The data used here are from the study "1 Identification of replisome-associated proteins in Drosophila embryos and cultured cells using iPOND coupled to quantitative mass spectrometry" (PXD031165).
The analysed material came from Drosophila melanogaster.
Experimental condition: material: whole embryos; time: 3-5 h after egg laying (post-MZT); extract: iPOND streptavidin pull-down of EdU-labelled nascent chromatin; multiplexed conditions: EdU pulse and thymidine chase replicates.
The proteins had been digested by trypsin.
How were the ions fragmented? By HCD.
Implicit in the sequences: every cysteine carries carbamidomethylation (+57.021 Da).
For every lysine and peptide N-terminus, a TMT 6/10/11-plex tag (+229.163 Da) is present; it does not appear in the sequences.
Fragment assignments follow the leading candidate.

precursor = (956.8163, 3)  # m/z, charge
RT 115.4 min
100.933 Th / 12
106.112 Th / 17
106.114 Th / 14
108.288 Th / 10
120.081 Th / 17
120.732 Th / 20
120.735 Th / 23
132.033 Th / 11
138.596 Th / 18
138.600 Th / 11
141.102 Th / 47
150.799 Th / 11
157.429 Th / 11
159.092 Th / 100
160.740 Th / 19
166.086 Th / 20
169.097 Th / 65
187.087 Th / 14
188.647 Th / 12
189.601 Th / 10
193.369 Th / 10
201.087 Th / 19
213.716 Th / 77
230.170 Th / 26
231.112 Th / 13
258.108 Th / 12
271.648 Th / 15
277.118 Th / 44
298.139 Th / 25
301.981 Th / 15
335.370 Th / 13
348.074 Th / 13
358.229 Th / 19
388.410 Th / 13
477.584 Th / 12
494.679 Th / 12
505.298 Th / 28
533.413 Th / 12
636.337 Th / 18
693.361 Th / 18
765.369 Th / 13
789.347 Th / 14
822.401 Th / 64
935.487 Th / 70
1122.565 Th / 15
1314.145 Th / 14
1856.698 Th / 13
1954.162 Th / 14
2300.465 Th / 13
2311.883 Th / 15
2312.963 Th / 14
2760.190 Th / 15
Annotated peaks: 120.08: Imm-F, 159.09: Imm-W, 166.09: y1, 230.17: cleaved tag, 277.12: y2-H2O, 298.14: int(PAE), 358.23: b1, 505.30: b2, 636.34: b3, 693.36: b4, 822.40: b5, 935.49: b6
Candidates: {"QFMGELWALLLSAQESDSGIPAEF": "90%"}
PTMs: only the fixed ones
Calculated monoisotopic mass: 2867.4254 Da
Protein match: Serine/arginine repetitive matrix protein 1 (Srrm1, Q6AWQ1)
Neutral mass: 2867.427 Da
Order not shown by the fragments: W7-E23